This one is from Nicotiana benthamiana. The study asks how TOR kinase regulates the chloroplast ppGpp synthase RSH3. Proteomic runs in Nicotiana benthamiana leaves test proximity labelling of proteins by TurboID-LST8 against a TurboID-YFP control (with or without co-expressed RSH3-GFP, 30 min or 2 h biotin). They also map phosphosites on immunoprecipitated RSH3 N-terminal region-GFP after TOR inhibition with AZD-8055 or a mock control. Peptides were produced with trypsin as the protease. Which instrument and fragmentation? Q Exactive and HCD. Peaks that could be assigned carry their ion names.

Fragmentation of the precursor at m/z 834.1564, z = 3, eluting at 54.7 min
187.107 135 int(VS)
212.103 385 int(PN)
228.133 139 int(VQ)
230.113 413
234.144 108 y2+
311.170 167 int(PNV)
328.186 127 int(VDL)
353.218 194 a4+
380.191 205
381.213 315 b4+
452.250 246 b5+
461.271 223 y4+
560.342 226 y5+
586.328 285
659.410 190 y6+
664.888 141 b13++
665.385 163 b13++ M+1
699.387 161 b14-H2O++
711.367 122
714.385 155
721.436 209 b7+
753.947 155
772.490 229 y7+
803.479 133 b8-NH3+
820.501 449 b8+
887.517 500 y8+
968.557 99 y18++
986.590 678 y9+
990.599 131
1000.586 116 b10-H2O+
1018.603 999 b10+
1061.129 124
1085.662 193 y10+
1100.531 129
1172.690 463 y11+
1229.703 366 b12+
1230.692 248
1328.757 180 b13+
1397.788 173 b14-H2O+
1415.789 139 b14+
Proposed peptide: LN(-17.03)GIALRVPTPNVSVVDLVVQVSK (40%)
Observed mass: 2499.447 Da